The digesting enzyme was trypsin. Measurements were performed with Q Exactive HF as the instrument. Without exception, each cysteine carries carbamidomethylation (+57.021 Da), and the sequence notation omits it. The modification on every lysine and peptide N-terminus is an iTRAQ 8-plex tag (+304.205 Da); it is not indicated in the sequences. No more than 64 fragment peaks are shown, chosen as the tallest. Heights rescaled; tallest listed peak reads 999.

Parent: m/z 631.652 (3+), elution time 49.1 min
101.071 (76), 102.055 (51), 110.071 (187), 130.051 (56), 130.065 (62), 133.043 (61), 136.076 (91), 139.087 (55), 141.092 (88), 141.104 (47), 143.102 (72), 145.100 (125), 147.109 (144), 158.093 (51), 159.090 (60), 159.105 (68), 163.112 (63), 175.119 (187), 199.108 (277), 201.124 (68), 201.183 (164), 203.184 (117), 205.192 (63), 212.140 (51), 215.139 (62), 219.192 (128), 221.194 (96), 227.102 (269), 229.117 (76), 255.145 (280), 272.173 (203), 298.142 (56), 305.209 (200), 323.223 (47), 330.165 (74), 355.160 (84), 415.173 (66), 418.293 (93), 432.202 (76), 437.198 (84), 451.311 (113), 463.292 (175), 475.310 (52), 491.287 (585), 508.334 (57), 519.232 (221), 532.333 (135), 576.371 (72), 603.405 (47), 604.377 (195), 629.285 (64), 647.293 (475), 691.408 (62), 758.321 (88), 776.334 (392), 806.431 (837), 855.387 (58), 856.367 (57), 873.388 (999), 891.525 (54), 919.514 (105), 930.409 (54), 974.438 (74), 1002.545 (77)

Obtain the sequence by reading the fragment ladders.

Precursor at m/z 631.652 and 3+, hence neutral mass 1891.934 Da.

Reading the y ions from the C-terminus, with water plus a proton (19.018) as the start:
y1 175.119: +156.101 = R
y2 272.173: +97.054 = P
y3 432.202: +160.029 = C(+57.02)
y4 519.232: +87.030 = S
y5 647.293: +128.061 = Q
y6 776.334: +129.041 = E
y7 873.388: +97.054 = P
y8 974.438: +101.050 = T
Intact peptide (MH+) less the final y ion: 918.50 = a gap (residues unknown)

b fragments, read from the N-terminus, starting with one proton (1.007):
b1 491.287: +490.280 = W with the terminal +304.21
b2 604.377: +113.090 = L/I
b3 691.408: +87.031 = S
b4 806.431: +115.023 = D
b5 919.514: +113.083 = L/I

The matched peptide reads WLSDLTPEQSCPR and has a calculated mass of 1891.941 Da. The masses do not tell L from I, so that choice is not read from the ladders.

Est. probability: 0.99
Explained peaks:
873.388 → y7
806.431 → b4
491.287 → b1
647.293 → y5
776.334 → y6
255.145 → y2-NH3
199.108 → TP internal
227.102 → PE internal
519.232 → y4
272.173 → y2
604.377 → b2
175.119 → y1
463.292 → a1
919.514 → b5
758.321 → y6-H2O
355.160 → PEQ internal
437.198 → y7^2
1002.545 → b6-H2O
229.117 → DL internal
432.202 → y3
101.071 → imm Q
330.165 → DLT internal
974.438 → y8
201.124 → LS internal
415.173 → y3-NH3
629.285 → y5-H2O
691.408 → b3
215.139 → LT internal
133.043 → imm C(cam)
159.090 → imm W
855.387 → y7-H2O
856.367 → y7-NH3
891.525 → a5
102.055 → imm E
158.093 → y1-NH3